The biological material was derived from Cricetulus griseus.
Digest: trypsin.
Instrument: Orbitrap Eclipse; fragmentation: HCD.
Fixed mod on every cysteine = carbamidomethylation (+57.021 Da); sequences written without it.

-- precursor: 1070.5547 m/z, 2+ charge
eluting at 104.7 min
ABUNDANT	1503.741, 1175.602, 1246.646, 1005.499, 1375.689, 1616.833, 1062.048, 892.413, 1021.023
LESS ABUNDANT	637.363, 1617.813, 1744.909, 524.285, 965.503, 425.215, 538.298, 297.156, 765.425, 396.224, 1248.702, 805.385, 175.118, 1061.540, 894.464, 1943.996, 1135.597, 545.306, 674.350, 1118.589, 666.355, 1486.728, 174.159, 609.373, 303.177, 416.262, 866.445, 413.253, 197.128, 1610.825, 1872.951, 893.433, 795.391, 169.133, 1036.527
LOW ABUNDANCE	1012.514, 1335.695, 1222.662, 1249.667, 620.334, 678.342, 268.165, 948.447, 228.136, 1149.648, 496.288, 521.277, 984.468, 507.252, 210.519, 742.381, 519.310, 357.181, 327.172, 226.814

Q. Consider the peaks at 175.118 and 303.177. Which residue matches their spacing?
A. The two peaks differ by 128.059; this matches glutamine (Q), residue mass 128.059.

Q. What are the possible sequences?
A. VPAQQLQEAGILSMEELQR
Estimated confidence: 99%
Not ruled out: none in contention

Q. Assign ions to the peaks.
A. y13 = 1503.741; y10 = 1175.602; y11 = 1246.646; y8 = 1005.499; y12 = 1375.689; y14 = 1616.833; p-NH3^2 = 1062.048; y7 = 892.413; y18^2 = 1021.023; b6 = 637.363; y15 = 1744.909; b5 = 524.285; b9 = 965.503; internal PAQQ = 425.215; internal PAQQL = 538.298; internal PAQ = 297.156; b7 = 765.425; b4 = 396.224; b12 = 1248.702; y6 = 805.385; y1 = 175.118; p-H2O^2 = 1061.540; b8 = 894.464; y17 = 1943.996; b11 = 1135.597; y4 = 545.306; y5 = 674.350; y9 = 1118.589; internal PAQQLQ = 666.355; y13-NH3 = 1486.728; a6 = 609.373; y2 = 303.177; y3 = 416.262; b2 = 197.128; y16 = 1872.951; a2 = 169.133; y18-NH3^2 = 1012.514; b6-NH3 = 620.334; b3 = 268.165; a5 = 496.288; b5-NH3 = 507.252

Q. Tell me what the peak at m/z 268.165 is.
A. That's b3 at m/z 268.165, in other words the first 3 residues (VPA), charge 1+.